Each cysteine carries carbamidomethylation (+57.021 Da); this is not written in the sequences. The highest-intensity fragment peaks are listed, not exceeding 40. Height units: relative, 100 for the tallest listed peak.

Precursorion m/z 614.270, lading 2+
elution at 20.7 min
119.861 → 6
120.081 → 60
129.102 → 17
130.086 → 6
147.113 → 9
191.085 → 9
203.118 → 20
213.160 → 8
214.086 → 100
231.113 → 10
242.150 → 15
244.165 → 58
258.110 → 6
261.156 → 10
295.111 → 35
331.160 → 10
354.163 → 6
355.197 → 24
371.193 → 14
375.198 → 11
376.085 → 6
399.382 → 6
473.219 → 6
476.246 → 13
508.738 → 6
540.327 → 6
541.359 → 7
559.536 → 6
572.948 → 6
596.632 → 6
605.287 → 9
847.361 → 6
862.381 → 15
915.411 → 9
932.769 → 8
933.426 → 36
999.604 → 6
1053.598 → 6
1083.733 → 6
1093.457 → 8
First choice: FM(+15.99)AGAEETNNK
Estimated confidence: 0.99
Formula: C50H78N14O20S | Calculated monoisotopic mass: 1226.5238 Da | Backbone bonds with an ion: 7 of 10 | From protein: G-protein coupled receptor-associated sorting protein 1 (GPRASP1, Q5JY77) | Residues: 664-674 | Measured neutral mass: 1226.525 Da
Peak identities:
119.861 → 6 = ?
120.081 → 60 = imm. F
129.102 → 17 = y1-H2O
130.086 → 6 = y1-NH3
147.113 → 9 = y1
191.085 → 9 = ?
203.118 → 20 = ?
213.160 → 8 = ?
214.086 → 100 = ?
231.113 → 10 = b2-CH4SO
242.150 → 15 = ?
244.165 → 58 = ?
258.110 → 6 = int. GAE
261.156 → 10 = y2
295.111 → 35 = b2
331.160 → 10 = ?
354.163 → 6 = ?
355.197 → 24 = ?
371.193 → 14 = ?
375.198 → 11 = y3
376.085 → 6 = ?
399.382 → 6 = ?
473.219 → 6 = ?
476.246 → 13 = y4
508.738 → 6 = ?
540.327 → 6 = ?
541.359 → 7 = ?
559.536 → 6 = ?
572.948 → 6 = ?
596.632 → 6 = ?
605.287 → 9 = y5
847.361 → 6 = ?
862.381 → 15 = y8
915.411 → 9 = y9-H2O
932.769 → 8 = ?
933.426 → 36 = y9
999.604 → 6 = ?
1053.598 → 6 = ?
1083.733 → 6 = ?
1093.457 → 8 = ?

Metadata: The biological source of the sample is Homo sapiens. Conditions of this sample: clinical group: histologically normal; time: adult; material: retina; extract: basic reversed-phase peptide fractionation; method: basic reversed-phase fractionation, LTQ Orbitrap Elite; fraction: 01. The proteins had been digested by trypsin. Tandem mass spectra were obtained by HCD.